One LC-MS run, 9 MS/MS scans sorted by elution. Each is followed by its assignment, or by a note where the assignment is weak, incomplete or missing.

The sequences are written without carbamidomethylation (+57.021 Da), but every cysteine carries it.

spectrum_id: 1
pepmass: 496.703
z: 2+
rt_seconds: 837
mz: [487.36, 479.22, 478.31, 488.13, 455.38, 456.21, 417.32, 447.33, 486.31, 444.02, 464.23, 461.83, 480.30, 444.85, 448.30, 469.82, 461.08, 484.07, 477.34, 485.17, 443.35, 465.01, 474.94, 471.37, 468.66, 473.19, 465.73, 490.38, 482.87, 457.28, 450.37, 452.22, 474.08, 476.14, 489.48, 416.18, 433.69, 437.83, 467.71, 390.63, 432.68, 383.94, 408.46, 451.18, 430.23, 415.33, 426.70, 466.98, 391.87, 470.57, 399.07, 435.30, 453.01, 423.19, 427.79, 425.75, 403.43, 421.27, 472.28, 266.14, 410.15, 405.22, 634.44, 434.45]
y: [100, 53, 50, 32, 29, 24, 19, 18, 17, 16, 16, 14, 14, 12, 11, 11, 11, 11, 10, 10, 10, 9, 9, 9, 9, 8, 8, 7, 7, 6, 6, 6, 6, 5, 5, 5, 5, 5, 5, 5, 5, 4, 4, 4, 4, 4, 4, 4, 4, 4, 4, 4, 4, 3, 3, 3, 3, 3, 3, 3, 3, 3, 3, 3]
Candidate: none found

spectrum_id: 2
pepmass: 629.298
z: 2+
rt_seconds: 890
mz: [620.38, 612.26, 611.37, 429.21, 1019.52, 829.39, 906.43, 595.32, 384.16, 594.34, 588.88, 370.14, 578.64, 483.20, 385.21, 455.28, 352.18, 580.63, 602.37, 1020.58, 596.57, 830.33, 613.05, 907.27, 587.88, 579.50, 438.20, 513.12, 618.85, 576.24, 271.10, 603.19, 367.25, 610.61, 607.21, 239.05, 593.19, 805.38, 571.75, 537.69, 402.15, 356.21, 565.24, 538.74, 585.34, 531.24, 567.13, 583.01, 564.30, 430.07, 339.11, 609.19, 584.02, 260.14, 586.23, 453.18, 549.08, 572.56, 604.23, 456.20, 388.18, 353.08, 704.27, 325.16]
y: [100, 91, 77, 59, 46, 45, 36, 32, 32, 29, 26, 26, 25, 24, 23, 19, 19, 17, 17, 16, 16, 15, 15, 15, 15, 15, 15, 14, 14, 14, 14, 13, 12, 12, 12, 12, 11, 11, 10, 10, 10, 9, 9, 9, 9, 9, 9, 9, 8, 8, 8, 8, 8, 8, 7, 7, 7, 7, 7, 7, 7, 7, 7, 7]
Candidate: THLTTCDPNAK
Certainty: high, 90%
Modified residues: only the fixed ones; Calculated monoisotopic mass: 1256.5819 Da; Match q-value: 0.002; Order not fixed by the main ion series: T1-H2, C6-D7, P8-K11
Labelled peaks: b2 (239.05); b3 (352.18); y4 (429.21); y4 13C (430.07); b4 (453.18); parent-H2O²⁺ (620.38); y6 (704.27); y7 (805.38); b7 (829.39); b7 13C (830.33); y8 (906.43); y8 13C (907.27); y9 (1019.52); y9 13C (1020.58)

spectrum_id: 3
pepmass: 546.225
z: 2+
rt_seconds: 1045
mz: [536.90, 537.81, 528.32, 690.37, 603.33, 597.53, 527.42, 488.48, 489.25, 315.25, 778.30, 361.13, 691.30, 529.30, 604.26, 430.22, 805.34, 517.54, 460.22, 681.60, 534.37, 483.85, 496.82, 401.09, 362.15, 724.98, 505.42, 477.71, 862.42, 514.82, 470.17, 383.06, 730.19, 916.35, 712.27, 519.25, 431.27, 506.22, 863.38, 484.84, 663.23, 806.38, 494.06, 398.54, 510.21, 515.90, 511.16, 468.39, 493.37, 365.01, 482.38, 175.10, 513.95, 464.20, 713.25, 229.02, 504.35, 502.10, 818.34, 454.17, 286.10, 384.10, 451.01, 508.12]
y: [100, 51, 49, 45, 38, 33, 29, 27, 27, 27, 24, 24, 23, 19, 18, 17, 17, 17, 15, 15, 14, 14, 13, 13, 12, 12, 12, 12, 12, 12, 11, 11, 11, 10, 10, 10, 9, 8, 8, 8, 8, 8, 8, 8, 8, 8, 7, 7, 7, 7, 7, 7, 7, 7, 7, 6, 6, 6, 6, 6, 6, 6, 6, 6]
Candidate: no reliable match

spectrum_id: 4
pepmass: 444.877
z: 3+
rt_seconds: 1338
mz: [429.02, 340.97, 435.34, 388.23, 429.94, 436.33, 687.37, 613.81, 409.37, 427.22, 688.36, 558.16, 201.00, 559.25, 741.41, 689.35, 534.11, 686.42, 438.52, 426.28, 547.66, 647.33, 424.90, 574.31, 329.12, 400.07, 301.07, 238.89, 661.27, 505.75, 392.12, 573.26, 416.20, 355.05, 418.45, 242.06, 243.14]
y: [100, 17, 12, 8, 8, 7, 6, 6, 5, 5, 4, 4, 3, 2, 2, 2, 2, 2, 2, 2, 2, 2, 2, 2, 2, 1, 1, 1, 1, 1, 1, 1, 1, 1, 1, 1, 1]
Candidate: unassigned

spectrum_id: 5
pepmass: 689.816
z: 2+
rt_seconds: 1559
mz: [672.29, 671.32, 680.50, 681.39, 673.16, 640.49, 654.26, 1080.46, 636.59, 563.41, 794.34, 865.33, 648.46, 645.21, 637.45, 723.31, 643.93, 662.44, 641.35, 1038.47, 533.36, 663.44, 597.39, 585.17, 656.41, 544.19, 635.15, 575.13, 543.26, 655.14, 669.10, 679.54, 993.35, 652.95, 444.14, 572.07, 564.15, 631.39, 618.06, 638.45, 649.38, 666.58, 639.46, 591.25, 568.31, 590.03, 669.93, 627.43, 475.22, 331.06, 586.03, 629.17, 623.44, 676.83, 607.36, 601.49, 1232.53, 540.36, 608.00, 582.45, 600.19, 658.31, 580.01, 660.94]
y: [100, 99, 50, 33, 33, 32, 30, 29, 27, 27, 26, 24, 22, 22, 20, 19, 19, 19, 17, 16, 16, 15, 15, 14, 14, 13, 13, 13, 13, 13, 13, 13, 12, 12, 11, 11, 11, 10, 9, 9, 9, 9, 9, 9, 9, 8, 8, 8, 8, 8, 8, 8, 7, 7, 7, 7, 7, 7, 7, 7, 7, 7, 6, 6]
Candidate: GQLSQAACDDSVK
Certainty: very high, 99%
Modified residues: only the fixed ones; Calculated monoisotopic mass: 1377.6194 Da; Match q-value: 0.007; Order not fixed by the main ion series: G1-Q2, D9-V12
Labelled peaks: y5 (563.41); b6-NH3 (568.31); b6 (585.17); y11²⁺ (597.39); b7 (656.41); parent-H2O²⁺ (680.50); y6 (723.31); y7 (794.34); y8 (865.33); y9 (993.35); y10 (1080.46); b12 (1232.53)

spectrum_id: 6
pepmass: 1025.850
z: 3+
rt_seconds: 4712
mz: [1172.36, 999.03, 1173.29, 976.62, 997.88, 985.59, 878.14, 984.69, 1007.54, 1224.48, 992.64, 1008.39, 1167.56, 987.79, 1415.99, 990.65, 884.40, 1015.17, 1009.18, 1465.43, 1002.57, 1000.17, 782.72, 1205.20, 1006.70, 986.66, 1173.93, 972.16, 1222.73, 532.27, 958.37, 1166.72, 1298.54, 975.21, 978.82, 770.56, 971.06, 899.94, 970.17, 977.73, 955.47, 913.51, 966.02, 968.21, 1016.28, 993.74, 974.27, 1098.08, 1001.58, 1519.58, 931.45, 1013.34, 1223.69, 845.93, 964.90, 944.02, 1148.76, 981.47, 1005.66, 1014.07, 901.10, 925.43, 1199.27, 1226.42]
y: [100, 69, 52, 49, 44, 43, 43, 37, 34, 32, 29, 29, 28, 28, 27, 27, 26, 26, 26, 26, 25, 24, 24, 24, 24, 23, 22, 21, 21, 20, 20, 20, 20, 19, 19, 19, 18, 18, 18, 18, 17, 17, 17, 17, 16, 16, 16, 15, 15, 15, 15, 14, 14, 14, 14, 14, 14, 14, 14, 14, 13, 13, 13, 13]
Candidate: (ac)-AGNGAIVEKDPLNWGAAAAELTGSHLDEVK
Certainty: moderate, 80%
Labelled peaks: y17²⁺ (878.14); y8 (884.40); b19²⁺ or y27-H2O³⁺ (925.43); y27³⁺ (931.45); y9 (985.59); y9 13C (986.66); y23²⁺ (1226.42); y12 (1298.54); b28²⁺ (1415.99); b29²⁺ (1465.43)

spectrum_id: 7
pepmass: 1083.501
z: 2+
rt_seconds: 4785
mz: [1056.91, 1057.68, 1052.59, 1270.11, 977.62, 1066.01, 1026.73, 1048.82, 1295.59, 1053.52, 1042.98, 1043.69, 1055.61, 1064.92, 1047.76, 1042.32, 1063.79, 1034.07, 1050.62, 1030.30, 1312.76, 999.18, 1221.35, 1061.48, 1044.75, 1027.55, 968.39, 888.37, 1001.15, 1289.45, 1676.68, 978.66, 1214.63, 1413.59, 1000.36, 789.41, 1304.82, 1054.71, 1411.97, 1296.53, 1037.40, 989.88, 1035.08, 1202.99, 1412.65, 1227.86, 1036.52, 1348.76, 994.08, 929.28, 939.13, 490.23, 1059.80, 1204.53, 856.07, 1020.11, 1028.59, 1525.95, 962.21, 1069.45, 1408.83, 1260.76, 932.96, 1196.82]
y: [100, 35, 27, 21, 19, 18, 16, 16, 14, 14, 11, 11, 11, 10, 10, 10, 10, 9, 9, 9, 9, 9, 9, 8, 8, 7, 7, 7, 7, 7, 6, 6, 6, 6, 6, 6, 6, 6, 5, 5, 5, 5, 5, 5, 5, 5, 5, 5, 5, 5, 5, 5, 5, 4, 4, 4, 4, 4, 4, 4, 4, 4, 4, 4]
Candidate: QLEEEEIDEYVAEIEAEK
Certainty: low, 60%
Labelled peaks: y7 (789.41); y8 (888.37); b8-H2O (968.39); y11 (1295.59); y11 13C (1296.53); y12 (1408.83)

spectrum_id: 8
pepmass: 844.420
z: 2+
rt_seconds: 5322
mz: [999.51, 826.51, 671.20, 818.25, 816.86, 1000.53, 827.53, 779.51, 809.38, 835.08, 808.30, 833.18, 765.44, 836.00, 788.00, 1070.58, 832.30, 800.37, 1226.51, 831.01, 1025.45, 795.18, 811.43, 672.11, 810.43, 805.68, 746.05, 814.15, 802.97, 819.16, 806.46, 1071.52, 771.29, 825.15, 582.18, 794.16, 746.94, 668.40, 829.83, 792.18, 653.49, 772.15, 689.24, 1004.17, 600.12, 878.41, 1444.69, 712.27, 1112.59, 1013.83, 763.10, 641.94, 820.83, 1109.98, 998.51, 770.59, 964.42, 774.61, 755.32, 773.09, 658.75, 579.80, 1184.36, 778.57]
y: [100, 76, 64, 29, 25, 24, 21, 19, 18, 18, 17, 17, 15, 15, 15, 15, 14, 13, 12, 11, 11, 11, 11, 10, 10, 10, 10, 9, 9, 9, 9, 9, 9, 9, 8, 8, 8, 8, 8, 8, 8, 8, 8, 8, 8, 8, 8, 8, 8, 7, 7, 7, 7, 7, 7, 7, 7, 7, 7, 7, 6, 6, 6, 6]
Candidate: (ac)-ATSQSTAPSFFNFLK
Certainty: low, 60%
Labelled peaks: b6-H2O (600.12); y5 (668.40); b7-H2O (671.20); b7-H2O 13C (672.11); b7 (689.24); y14²⁺ (788.00); y8 (999.51); y8 13C (1000.53); y9 (1070.58); y9 13C (1071.52)

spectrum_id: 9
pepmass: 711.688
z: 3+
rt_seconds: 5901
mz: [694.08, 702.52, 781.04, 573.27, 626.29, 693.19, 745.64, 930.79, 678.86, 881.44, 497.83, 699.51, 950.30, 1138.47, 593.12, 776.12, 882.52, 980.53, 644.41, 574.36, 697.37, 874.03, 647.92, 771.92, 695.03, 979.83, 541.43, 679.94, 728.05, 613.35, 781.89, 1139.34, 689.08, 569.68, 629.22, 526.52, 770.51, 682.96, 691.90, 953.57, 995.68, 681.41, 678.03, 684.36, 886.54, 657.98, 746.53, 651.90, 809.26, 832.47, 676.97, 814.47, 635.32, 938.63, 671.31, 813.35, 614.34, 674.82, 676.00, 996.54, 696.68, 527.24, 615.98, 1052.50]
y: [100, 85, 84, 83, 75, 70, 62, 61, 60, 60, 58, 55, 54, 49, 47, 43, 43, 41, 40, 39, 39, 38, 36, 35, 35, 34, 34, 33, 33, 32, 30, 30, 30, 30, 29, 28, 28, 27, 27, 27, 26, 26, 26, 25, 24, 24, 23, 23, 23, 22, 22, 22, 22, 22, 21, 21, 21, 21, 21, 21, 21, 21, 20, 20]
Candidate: NLQDIIAILGMDELSEDDK selected as M+1
Certainty: high, 90%
Modified residues: none; Calculated monoisotopic mass: 2131.0355 Da; Order not fixed by the main ion series: N1-I6, D12-L14, S15-K19
Labelled peaks: b9²⁺ (497.83); b10²⁺ (526.52); y9²⁺ (541.43); y10²⁺ (569.68); y5 (593.12); y11²⁺ (626.29); y12²⁺ (682.96); b6 (697.37); b14²⁺ (770.51); b8 (881.44); b8 13C (882.52); y8 (950.30); y10 (1138.47); y10 13C (1139.34)

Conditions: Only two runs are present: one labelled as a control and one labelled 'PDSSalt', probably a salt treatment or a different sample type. Protease used: trypsin. Fragmentation by CID. Fragments were measured at unit resolution, so match them within 0.5 m/z.